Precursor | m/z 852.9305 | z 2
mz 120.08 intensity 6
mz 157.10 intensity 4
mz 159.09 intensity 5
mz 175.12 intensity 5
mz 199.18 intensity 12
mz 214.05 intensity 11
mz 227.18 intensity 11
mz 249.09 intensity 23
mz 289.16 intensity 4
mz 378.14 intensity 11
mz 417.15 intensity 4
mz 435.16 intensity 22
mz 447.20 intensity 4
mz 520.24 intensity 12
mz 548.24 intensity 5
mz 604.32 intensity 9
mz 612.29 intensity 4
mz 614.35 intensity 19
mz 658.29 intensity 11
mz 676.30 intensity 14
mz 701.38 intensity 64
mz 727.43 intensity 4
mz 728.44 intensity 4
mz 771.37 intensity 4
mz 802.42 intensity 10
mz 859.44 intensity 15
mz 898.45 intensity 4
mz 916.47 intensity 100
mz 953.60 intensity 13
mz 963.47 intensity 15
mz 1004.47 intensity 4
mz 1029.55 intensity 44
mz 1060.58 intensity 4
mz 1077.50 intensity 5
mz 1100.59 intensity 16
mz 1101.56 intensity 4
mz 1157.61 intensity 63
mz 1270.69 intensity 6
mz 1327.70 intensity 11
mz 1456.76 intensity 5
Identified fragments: y1 +R (175.12) | y2 +N (289.16) | y5 +PAF (604.32) | y6 +P (701.38) | y7 +T (802.42) | y8 +G (859.44) | y9 +G (916.47) | y10 +I (1029.55) | y11 +A (1100.59) | y12 +G (1157.61) | y13 +I (1270.69) | y14 +G (1327.70) | y15 +E (1456.76) | b2 +TM[+15.9949] (249.09) | b3 +E (378.14) | b4 +G (435.16) | b5 +I (548.24) | b7 +GA (676.30) | b11 (1004.47) | y9-H2O (898.45) | b4-H2O (417.15) | b7-H2O (658.29) | b8-H2O (771.37) | a5 (520.24) | imm(F) (120.08)
Suggested sequence: TM[+15.9949]EGIGAIGGTPPAFNR, probability 99%
Mods: oxidation on M2 | Molecular formula: C73H117N21O24S | Mass error: +9.6 ppm | Matched intensity: 80% | Cleavages seen: 13 of 16 | Protein: Non-POU domain-containing octamer-binding protein (NONO, Q15233) | Residues: 440-456 | Order not fixed by the main ion series: T1-M2, P13-F15

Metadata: Sample: Homo sapiens. Recorded for this sample: method: Q Exactive, LC-MS/MS. How were the ions fragmented? By HCD.